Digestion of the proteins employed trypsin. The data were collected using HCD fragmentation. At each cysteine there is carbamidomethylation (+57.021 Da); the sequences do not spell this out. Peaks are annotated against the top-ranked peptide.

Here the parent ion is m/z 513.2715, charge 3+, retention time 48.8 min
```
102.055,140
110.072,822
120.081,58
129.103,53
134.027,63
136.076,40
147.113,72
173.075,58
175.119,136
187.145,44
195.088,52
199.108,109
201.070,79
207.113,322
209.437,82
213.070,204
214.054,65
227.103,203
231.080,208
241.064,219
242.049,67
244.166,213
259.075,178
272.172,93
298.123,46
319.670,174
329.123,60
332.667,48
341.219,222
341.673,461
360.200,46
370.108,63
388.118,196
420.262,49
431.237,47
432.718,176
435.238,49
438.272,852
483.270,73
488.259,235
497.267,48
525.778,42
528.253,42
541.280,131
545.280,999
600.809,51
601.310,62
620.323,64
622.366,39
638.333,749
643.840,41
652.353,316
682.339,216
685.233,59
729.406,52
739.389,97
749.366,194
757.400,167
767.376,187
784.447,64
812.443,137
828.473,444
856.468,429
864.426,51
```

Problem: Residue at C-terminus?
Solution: Arginine (R)

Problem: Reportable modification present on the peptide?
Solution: No modifications to list.

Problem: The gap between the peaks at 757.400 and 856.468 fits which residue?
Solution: A difference of 99.068 is observed; it matches valine (V), residue mass 99.068.

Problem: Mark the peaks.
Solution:
| m/z | ion |
|---|---|
| 545.280 | y7 |
| 110.072 | imm(H) |
| 341.673 | y8^2 |
| 828.473 | a8 |
| 856.468 | b8 |
| 207.113 | a2 |
| 652.353 | y14^2 |
| 488.259 | b4 |
| 682.339 | y8 |
| 319.670 | b6-18^2 |
| 757.400 | b7 |
| 175.119 | y1 |
| 199.108 | int PT |
| 739.389 | b7-18 |
| 120.081 | imm(F) |
| 729.406 | a7 |
| 195.088 | int HG |
| 435.238 | y14^3 |
| 497.267 | b9^2 |
| 431.237 | y5 |
| 360.200 | y4 |
| 528.253 | y7-17 |
| 525.778 | b10^2 |
| 643.840 | y14-17^2 |
| 622.366 | int PRAPTV |

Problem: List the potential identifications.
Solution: SFPRAPTVHGGAGGAR
Posterior probability: 99%